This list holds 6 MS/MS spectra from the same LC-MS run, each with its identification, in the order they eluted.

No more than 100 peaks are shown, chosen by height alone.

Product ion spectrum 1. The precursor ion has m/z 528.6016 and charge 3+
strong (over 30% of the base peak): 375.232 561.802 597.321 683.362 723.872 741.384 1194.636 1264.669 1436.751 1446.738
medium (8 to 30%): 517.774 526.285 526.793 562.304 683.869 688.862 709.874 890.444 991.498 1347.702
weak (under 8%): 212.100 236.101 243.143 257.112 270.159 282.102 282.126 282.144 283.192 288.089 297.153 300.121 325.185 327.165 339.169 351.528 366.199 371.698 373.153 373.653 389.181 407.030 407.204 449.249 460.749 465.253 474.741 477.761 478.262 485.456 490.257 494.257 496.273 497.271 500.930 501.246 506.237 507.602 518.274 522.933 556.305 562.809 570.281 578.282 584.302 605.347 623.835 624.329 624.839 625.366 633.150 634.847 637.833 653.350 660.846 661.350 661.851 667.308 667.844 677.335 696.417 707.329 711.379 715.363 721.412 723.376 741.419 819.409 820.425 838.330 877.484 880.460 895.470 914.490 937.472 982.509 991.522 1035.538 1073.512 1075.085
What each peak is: y13 1264.669 | y14(2+) 683.362 | y11(2+) 561.802 | y12(2+) 597.321 | y7 741.384 | y3 375.232 | y15 1436.751 | y14-H2O 1347.702 | y10(2+) 526.285 | y14(2+)+i 683.869 | PGRPGP internal 562.304 | y10-NH3(2+) 517.774 | y15-H2O(2+) 709.874 | y9-NH3 937.472 | y10-NH3(2+)+i 518.274 | y8-NH3 880.460 | y7-H2O 723.376 | y4 490.257 | PGRPG internal 465.253 | b4-H2O 373.153 | y13-H2O(2+) 623.835 | y9(2+) 477.761 | p-NH3(3+) 522.933 | AAPG internal 297.153 | b4-CH4SO 327.165 | y5-NH3 570.281 | y8(2+) 449.249
Peptide matches:
* M[Oxidation]ATAAAPGRPGPDSLR (confidence 99%)
Intensity explained: 58% | Backbone bonds with an ion: 11 of 15 | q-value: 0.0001 | Residues the ladder does not order: P10-P12, S14-R16

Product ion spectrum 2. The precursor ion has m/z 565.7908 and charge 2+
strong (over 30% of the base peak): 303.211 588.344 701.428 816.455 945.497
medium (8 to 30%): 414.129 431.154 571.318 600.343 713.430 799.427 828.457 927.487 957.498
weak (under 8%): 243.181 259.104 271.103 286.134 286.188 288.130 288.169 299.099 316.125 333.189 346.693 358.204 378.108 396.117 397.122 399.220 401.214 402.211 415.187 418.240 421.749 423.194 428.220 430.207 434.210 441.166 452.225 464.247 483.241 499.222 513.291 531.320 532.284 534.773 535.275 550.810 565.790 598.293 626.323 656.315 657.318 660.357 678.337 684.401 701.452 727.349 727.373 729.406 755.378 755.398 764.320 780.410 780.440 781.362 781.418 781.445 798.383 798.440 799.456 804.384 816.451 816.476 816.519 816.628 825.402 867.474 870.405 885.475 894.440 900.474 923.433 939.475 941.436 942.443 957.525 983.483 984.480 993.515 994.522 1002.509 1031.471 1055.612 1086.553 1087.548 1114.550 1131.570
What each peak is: b7 727.349 | y8 894.440 | y7 780.410 | p(2+) 565.790 | b8 798.383 | y9 993.515 | y9+i 994.522 | b4-H2O 434.210 | y7+i 781.418 | b6 656.315 | b4 452.225 | y5 532.284 | y2 333.189 | b6+i 657.318 | b8-NH3 781.362
Peptide matches:
* HVNTFGAAWK (confidence 90%)
Intensity explained: 6% | Backbone bonds with an ion: 8 of 9 | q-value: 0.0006 | Protein match: IgGFc-binding protein (LOC106570118, A0A1S3M320) | Residues the ladder does not order: W9-K10
Further peaks fit a co-eluting peptide: WEDIGLDKR (2+, m/z 566.29): y2 303.211 | b2 316.125 | y3 418.240 | b3 431.154 | y4 531.320 | y5 588.344 | y6 701.428 | y7 816.455 | y8 945.497

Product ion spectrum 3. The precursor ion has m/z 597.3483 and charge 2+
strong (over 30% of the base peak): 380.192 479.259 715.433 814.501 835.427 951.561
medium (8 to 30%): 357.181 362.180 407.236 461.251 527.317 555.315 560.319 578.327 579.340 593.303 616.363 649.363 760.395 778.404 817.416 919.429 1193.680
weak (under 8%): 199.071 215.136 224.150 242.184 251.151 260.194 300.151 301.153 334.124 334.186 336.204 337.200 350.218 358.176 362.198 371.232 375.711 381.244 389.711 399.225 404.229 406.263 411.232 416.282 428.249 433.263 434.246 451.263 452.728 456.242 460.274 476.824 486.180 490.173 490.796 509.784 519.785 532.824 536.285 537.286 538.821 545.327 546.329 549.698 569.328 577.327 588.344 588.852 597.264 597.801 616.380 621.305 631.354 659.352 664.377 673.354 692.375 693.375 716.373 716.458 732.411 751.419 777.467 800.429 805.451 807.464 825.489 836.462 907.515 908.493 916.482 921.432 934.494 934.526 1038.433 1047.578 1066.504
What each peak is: y7 715.433 | y9 951.561 | y8 814.501 | b3 380.192 | b4 479.259 | b8 835.427 | b3-H2O 362.180 | p 1193.680 | b8-H2O 817.416 | y6 616.363 | b4-H2O 461.251 | b5 578.327 | b6 649.363 | b7 778.404 | b5-H2O 560.319 | y5-H2O 527.317 | HVVA internal 407.236 | b7-H2O 760.395 | y4 416.282 | LHV internal 350.218 | y10(2+) 532.824 | y5 545.327 | b9 934.494 | b9-H2O 916.482 | y2 260.194 | b6-H2O 631.354 | LH internal 251.151 | p-H2O(2+) 588.344 | b7(2+) 389.711 | a4 451.263 | y2-H2O 242.184 | VAE internal 300.151 | y9-NH3 934.526 | b10 1047.578 | a2 215.136
Peptide matches:
* ELHVVAEGVLK (confidence 99%)
Intensity explained: 68% | Backbone bonds with an ion: 10 of 10 | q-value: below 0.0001 | Protein match: Complement C3-like (LOC115178882, A0A674EEZ3) | Residues the ladder does not order: none

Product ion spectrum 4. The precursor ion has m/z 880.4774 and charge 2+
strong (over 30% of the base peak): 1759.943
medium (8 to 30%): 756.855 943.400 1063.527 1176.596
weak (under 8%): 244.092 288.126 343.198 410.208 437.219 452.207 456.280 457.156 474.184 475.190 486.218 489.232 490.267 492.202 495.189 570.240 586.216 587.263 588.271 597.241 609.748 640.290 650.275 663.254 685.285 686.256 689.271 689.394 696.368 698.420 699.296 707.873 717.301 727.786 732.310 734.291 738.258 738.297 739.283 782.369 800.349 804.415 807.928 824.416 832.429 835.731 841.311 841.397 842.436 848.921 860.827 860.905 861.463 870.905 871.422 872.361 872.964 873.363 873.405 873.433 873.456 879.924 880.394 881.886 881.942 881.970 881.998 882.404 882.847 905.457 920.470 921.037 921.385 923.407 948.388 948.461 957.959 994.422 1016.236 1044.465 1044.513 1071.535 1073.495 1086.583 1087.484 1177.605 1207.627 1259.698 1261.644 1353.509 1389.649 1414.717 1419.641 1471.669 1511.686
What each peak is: p 1759.943 | y11 1176.596 | y10 1063.527 | y15-NH3(2+) 807.928 | y11+i 1177.605 | b3 343.198 | b4 456.280 | y8 905.457 | y7 804.415
Peptide matches:
* KDVLQITGTENVDISK (confidence 90%)
Intensity explained: 33% | Backbone bonds with an ion: 6 of 15 | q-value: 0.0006 | Protein match: Complement factor H like 1 (LOC115158772, A0A674A4Z6) | Residues the ladder does not order: K1-V3, T7-G8, E10-K16

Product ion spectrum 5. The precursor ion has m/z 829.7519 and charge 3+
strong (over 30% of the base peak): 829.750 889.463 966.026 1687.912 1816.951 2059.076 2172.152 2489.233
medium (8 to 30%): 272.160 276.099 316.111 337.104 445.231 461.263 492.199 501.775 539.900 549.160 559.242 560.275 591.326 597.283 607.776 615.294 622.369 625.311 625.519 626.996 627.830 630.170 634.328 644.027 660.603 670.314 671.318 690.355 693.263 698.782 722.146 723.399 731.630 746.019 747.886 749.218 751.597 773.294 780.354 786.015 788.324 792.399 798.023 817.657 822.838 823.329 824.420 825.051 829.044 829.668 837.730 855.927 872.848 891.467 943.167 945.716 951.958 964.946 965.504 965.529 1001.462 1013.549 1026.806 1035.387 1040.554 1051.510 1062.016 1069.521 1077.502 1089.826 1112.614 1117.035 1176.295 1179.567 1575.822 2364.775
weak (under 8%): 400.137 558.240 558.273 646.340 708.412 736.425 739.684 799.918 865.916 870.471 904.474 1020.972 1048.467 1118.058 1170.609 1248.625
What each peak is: y18 2059.076 | y19 2172.152 | y8 889.463 | y17(2+)+i 966.026 | y16 1816.951 | y15 1687.912 | y13(2+) 723.399 | y17(2+) 965.529 | y9(2+) 501.775 | b6 671.318 | y4 461.263 | PETTSV internal 615.294 | y8(2+) 445.231 | y7 792.399 | y11(2+) 622.369 | y10-H2O 1112.614 | b3 316.111 | b5 558.240 | b14(2+) 799.918 | y6-NH3 646.340
Peptide matches:
* GEELELELESDIKLPETTSVQK (confidence 90%)
Intensity explained: 36% | Backbone bonds with an ion: 11 of 21 | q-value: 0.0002 | Residues the ladder does not order: G1-E3, L8-E9, S10-D11, I12-K13, E16-T18, S19-K22

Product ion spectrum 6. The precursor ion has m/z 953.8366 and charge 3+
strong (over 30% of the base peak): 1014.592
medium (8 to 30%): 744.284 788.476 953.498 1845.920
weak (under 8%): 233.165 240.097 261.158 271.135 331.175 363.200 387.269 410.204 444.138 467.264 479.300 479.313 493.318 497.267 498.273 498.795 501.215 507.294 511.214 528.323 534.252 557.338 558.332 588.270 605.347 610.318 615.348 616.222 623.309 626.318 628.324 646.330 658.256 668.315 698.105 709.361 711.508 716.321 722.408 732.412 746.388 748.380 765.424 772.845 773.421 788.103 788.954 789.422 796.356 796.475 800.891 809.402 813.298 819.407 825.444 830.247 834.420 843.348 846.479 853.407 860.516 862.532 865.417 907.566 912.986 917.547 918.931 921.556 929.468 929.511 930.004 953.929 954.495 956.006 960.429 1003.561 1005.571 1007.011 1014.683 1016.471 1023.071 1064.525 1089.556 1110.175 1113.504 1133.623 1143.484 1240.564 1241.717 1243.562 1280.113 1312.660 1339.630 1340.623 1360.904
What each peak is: y10 1014.592 | b7 788.476 | PEEMEQ internal 744.284 | b17 1845.920 | y8 860.516 | b4 507.294 | y9 917.547 | a2 233.165 | b10 1003.561 | b2 261.158 | y12 1241.717 | y10-H2O(2+) 498.795 | y11(2+) 557.338 | y3 387.269 | PLAGGT internal 497.267 | a4 479.300
Peptide matches:
* IFFVPLAGGTPEEMEQVPGSTTAIVLR (confidence 90%)
Intensity explained: 44% | Backbone bonds with an ion: 10 of 26 | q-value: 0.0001 | Residues the ladder does not order: I1-F2, F3-V4, P5-A7, G8-T10, P11-E15, S20-I24, V25-R27

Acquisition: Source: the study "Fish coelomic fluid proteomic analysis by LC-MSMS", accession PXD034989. The proteins were cleaved with trypsin. Acquisition instrument: timsTOF Pro.